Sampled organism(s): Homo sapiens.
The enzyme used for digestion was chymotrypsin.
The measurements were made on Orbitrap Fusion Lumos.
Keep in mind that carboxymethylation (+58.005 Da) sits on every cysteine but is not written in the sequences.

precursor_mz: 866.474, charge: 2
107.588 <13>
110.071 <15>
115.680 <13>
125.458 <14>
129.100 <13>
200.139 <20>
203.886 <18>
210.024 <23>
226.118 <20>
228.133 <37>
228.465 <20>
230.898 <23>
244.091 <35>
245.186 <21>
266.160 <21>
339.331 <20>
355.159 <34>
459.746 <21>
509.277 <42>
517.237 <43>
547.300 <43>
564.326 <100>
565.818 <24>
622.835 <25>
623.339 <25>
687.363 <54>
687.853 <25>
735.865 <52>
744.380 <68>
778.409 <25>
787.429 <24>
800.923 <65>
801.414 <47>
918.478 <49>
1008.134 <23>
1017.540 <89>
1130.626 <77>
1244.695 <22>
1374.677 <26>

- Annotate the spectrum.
  245.186: y2 +LL
266.160: b2 +KH
564.326: b5 +QGL
918.478: b8 +PQE
459.746: b8++
1017.540: b9 +V
509.277: b9++
1130.626: b10 +L
565.818: b10++
622.835: b11++ +N
687.363: b12++ +E
744.380: b13++ +N
800.923: b14++ +L
547.300: b5-NH3
735.865: b13-NH3++
200.139: LN-CO internal
226.118: PQ internal
228.133: LN internal
244.091: NE internal
355.159: PQE internal
110.071: imm(H)
623.339: b11++ isotope

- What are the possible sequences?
  KHQGLPQEVLNENLL (99%)

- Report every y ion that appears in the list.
  y2.

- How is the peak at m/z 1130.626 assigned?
  The annotation at m/z 1130.626 is b10, which stands for the first 10 residues (KHQGLPQEVL), charge 1+.

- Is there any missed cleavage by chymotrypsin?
  The sequence shows 2: after L10 and L14.

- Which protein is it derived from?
  Alpha-S1-casein (CSN1S1, P02662, Bos taurus), residues 22 to 36.